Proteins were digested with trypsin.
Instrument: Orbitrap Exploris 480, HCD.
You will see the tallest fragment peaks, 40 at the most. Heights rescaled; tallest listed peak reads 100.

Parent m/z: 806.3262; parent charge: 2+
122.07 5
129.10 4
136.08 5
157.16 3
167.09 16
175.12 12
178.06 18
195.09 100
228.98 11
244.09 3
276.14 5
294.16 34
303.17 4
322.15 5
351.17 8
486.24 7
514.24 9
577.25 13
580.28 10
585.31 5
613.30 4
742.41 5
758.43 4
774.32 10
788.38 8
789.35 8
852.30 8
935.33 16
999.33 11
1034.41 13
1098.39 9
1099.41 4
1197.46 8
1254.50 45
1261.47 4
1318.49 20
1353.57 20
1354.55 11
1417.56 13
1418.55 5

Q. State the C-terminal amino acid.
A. Arginine (R).

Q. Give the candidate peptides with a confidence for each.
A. GHVGYVM(ox)C(cam)DNC(cam)GAR (confidence 0.99)

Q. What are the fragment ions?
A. 136.08 [imm Y] | 167.09 [a2] | 175.12 [y1] | 195.09 [b2] | 276.14 [b3-18] | 294.16 [b3] | 303.17 [y3] | 351.17 [b4] | 514.24 [b5] | 577.25 [y5] | 585.31 [a6] | 613.30 [b6] | 774.32 [precursor-64(2+)] | 852.30 [y7] | 999.33 [y8] | 1034.41 [y9-64] | 1098.39 [y9] | 1254.50 [y11-64] | 1261.47 [y10] | 1318.49 [y11] | 1353.57 [y12-64] | 1417.56 [y12]

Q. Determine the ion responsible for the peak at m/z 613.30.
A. The ion b6 accounts for m/z 613.30: the first 6 residues (GHVGYV), charge 1+.